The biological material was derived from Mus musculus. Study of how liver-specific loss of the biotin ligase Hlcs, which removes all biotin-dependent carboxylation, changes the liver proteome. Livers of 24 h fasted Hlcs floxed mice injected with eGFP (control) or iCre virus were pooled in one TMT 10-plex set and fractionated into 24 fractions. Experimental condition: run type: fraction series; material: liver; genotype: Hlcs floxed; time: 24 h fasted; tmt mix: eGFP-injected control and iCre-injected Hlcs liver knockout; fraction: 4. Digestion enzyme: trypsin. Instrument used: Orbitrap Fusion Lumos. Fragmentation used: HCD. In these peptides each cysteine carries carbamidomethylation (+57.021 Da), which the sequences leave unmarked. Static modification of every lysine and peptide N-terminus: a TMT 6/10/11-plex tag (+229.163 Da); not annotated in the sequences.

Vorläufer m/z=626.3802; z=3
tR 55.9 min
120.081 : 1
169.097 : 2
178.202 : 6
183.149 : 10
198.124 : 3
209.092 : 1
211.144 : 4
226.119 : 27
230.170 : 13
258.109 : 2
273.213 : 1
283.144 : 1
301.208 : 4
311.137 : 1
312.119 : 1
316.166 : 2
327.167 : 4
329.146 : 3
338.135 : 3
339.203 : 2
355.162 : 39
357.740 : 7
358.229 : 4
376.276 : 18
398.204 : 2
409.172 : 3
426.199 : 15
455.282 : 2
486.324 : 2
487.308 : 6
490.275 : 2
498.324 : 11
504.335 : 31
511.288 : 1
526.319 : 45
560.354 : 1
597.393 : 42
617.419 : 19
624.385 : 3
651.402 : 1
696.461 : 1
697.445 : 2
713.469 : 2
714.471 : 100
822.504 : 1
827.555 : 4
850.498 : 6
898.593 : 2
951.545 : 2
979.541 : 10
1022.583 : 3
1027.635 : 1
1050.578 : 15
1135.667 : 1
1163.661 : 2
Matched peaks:
376.276: y1 +K
504.335: y2 +Q
617.419: y3 +L
714.471: y4 +P
357.740: y4²⁺
827.555: y5 +I
898.593: y6 +A
1027.635: y7 +E
301.208: b1 +A
358.229: b2 +G
455.282: b3 +P
526.319: b4 +A
850.498: b7 +VPQ
979.541: b8 +E
1050.578: b9 +A
1163.661: b10 +I
486.324: y2-H2O
487.308: y2-NH3
696.461: y4-H2O
697.445: y4-NH3
273.213: a1
498.324: a4
822.504: a7
951.545: a8
1022.583: a9
1135.667: a10
169.097: PA internal
183.149: IP-CO internal
198.124: PQ-CO internal
211.144: IP internal
226.119: PQ internal
258.109: QE internal
311.137: QEA-H2O internal
329.146: QEA internal
339.203: PLQ internal
355.162: PQE internal
426.199: PQEA internal
230.170: whole tag
Proposed sequence: AGPAVPQEAIPLQK, 0.99
Mods: only the fixed ones; Formula: C80[13C]8H147N19[15N]2O23; Calculated monoisotopic mass: 1876.1188 Da; Cleavages seen: 11 of 13; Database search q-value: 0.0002; Observed mass: 1876.119 Da; Stretches of unproven order: V5-Q7